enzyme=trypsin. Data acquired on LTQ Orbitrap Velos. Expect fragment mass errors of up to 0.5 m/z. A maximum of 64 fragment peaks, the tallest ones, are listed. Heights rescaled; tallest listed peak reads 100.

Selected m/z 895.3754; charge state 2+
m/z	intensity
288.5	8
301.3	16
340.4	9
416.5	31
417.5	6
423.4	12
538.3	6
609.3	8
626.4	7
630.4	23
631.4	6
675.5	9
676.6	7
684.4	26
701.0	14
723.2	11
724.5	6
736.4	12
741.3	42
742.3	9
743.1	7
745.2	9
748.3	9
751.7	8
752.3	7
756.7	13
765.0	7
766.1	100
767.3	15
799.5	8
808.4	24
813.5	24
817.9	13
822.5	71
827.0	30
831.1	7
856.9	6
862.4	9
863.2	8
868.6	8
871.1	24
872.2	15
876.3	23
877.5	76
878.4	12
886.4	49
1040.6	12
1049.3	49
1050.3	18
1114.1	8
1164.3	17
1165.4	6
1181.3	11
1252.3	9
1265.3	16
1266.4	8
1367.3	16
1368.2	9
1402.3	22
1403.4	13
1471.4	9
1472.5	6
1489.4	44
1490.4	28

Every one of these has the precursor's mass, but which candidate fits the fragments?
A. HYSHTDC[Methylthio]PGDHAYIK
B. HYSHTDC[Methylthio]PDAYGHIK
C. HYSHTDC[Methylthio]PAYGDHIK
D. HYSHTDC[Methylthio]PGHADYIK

HYSHTDC[Methylthio]PGHADYIK, labeled D. b and y ions matched in the spectrum: 16 for A, 12 for B, 12 for C and 19 for D.

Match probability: 0.99
Explained peaks: 538.3 is y4; 609.3 is y5; 723.2 is b6-H2O; 736.4 is y13-H2O(2+); 741.3 is b6; 742.3 is b6 iso1; 745.2 is y13(2+); 766.1 is b13(2+); 817.9 is y14-H2O(2+); 822.5 is b14(2+); 827.0 is y14(2+); 886.4 is precursor-H2O(2+); 1049.3 is y9; 1050.3 is y9 iso1; 1164.3 is y10; 1165.4 is y10 iso1; 1181.3 is b10; 1252.3 is b11; 1265.3 is y11; 1266.4 is y11 iso1; 1367.3 is b12; 1368.2 is b12 iso1; 1402.3 is y12; 1403.4 is y12 iso1; 1471.4 is y13-H2O; 1489.4 is y13; 1490.4 is y13 iso1